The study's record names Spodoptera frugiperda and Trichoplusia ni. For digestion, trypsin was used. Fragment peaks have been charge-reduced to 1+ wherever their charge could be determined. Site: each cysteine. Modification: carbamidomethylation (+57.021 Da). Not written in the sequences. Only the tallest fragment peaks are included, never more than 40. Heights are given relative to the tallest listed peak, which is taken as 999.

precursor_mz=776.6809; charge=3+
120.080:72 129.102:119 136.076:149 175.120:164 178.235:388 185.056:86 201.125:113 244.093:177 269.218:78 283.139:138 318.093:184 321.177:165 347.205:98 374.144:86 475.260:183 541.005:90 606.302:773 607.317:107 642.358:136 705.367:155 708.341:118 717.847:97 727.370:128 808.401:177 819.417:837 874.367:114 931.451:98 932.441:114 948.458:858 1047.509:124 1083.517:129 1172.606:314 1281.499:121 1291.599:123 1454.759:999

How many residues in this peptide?
The peptide has 19 residues.

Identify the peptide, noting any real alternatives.
NKDTWNDYDEVENVMQTAR
Match confidence: very strong, 99%

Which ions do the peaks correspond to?
immonium Y at 136.08 | y1 at 175.12 | EN internal at 244.09 | y3 at 347.21 | y4 at 475.26 | y5 at 606.30 | y6 at 705.37 | y7 at 819.42 | b7 at 874.37 | y8 at 948.46 | y9 at 1047.51 | b10 at 1281.50 | y11 at 1291.60

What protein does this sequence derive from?
Fibroblast growth factor receptor substrate 2 (LOC113505770, A0A7E5WU70, Trichoplusia ni), residues 471 to 489.

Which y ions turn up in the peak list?
y1, y3, y4, y5, y6, y7, y8, y9 and y11.

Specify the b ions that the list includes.
b7 and b10.

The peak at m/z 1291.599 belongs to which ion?
Ion: y11. m/z: 1291.599. Corresponds to the last 11 residues (DEVENVMQTAR), charge 1+.